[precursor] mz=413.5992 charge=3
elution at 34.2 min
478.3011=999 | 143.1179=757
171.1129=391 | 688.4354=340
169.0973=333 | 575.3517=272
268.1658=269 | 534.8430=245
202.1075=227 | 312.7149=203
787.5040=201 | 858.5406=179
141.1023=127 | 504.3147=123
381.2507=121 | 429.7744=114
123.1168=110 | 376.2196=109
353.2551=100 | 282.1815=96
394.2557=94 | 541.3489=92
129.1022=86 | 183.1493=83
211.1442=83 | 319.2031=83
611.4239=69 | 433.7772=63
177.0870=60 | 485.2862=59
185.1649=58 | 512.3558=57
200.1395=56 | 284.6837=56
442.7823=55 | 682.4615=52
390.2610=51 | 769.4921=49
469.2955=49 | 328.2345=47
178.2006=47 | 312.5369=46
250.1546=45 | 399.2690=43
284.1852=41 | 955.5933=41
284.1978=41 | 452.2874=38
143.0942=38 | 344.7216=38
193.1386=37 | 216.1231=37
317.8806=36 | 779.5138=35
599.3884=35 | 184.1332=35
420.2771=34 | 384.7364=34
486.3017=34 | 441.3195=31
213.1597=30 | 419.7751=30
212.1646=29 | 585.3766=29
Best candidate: AVLPAVIAKKASA - 99%
Calculated mass: 1237.7758 Da
Error: -0.0 ppm
Share of listed intensity explained: 76%
Bond coverage: 9 of 12
From protein: AAA+ ATPase domain-containing protein (LOC112289611, A0A2K1JRS8)
Protein positions: 79-91
Organism: Physcomitrium patens
Annotation:
478.3011=999 = y10++ | 143.1179=757 = a2+
171.1129=391 = b2+ | 688.4354=340 = y7+
169.0973=333 = PA internal | 575.3517=272 = y6+
268.1658=269 = PAV internal | 534.8430=245 = y11++
202.1075=227 = ? | 312.7149=203 = ?
787.5040=201 = y8+ | 858.5406=179 = y9+
141.1023=127 = PA-CO internal | 504.3147=123 = y5+
381.2507=121 = b4+ | 429.7744=114 = y9++
123.1168=110 = ? | 376.2196=109 = y4+
353.2551=100 = a4+ | 282.1815=96 = LPA internal
394.2557=94 = y8++ | 541.3489=92 = ?
129.1022=86 = ? | 183.1493=83 = LP-CO internal
211.1442=83 = LP internal | 319.2031=83 = y10+++
611.4239=69 = ? | 433.7772=63 = ?
177.0870=60 = y2+ | 485.2862=59 = ?
185.1649=58 = VL-CO internal | 512.3558=57 = ?
200.1395=56 = AK internal | 284.6837=56 = ?
442.7823=55 = ? | 682.4615=52 = ?
390.2610=51 = ? | 769.4921=49 = y8-H2O+
469.2955=49 = y10-H2O++ | 328.2345=47 = AKK internal
178.2006=47 = ? | 312.5369=46 = ?
250.1546=45 = ? | 399.2690=43 = AKKA internal
284.1852=41 = ? | 955.5933=41 = y10+
284.1978=41 = b3+ | 452.2874=38 = b5+
143.0942=38 = ? | 344.7216=38 = y7++
193.1386=37 = ? | 216.1231=37 = ?
317.8806=36 = ? | 779.5138=35 = ?
599.3884=35 = ? | 184.1332=35 = ?
420.2771=34 = ? | 384.7364=34 = ?
486.3017=34 = y5-H2O+ | 441.3195=31 = IAKK internal
213.1597=30 = VL internal | 419.7751=30 = ?
212.1646=29 = ? | 585.3766=29 = ?

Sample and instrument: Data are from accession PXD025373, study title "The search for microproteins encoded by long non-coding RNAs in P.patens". The sample derives from Physcomitrium patens. Peptidomic mass spectrometry of the moss Physcomitrella patens was used to validate translation of small open reading frames predicted in long non-coding RNAs. Recorded for this sample: material: gametophore; extract: endogenous peptides. The peptides under study were measured in the absence of a protease digestion step. Acquired on Q Exactive HF with HCD.